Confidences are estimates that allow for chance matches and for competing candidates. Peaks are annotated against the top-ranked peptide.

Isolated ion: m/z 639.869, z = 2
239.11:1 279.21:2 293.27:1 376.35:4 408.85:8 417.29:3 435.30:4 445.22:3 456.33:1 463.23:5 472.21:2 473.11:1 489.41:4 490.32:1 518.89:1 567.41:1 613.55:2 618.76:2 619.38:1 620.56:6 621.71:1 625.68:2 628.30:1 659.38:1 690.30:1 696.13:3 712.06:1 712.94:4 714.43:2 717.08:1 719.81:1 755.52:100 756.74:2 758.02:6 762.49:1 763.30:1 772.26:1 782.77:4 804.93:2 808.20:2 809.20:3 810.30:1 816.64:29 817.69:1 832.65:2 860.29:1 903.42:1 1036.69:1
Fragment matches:
y1: 376.35
y5(2+): 408.85
a4: 435.30
b4-18: 445.22
b4: 463.23
y2: 489.41
y2 13C: 490.32
y3: 620.56
y3 13C: 621.71
y5: 816.64
y5 13C: 817.69
Proposed peptide: EIGYPVMIK[+229.1629] (confidence 0.99)
Mods: a TMT 6/10/11-plex tag on K9 | Molecular formula: C57[13C]4H100N11[15N]O15S | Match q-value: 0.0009 | Source protein: Propionyl-CoA carboxylase alpha chain, mitochondrial (Pcca, Q91ZA3) | Species: Mus musculus | Order taken from the database: E1-Y4, P5-V6

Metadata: The sample was sourced from Mus musculus. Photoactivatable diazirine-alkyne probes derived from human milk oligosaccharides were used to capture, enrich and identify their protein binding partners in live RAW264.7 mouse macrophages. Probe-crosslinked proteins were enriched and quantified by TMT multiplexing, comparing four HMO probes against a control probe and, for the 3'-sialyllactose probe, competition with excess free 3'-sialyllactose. Digested with trypsin. Fragmentation mode: CID. Fragment m/z values are accurate only to about 0.5.